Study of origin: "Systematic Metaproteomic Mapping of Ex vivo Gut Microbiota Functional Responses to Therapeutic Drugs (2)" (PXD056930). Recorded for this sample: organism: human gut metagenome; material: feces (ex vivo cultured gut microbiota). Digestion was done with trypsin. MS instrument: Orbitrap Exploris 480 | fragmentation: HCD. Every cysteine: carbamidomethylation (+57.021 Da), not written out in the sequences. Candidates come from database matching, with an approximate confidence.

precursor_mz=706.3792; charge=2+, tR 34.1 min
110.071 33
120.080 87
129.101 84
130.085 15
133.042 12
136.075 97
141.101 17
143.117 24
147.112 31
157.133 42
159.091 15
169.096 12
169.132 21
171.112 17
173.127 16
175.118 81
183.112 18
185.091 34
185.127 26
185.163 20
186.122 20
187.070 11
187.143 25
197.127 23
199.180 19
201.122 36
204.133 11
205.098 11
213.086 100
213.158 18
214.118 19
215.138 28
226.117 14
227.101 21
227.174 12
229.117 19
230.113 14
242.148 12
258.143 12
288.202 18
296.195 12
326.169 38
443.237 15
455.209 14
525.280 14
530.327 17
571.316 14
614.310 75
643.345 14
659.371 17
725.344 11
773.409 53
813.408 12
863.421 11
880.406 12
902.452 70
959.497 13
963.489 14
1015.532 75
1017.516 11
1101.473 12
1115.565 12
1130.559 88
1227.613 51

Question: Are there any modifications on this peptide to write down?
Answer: Modifications to report: none.

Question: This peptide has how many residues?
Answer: The peptide has 12 residues.

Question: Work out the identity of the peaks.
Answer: 1130.559 -> y9 | 175.118 -> y1 | 614.310 -> y10^2+ | 1015.532 -> y8 | 902.452 -> y7 | 773.409 -> y6 | 1227.613 -> y10 | 157.133 -> a2 | 326.169 -> int PDL | 185.127 -> b2 | 288.202 -> y2 | 530.327 -> y4 | 659.371 -> y5 | 455.209 -> int PDLE

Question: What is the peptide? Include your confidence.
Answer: LAPDLENEEILR (0.90)

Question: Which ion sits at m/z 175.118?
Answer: That's y1 at m/z 175.118, in other words the last residue (R), charge 1+.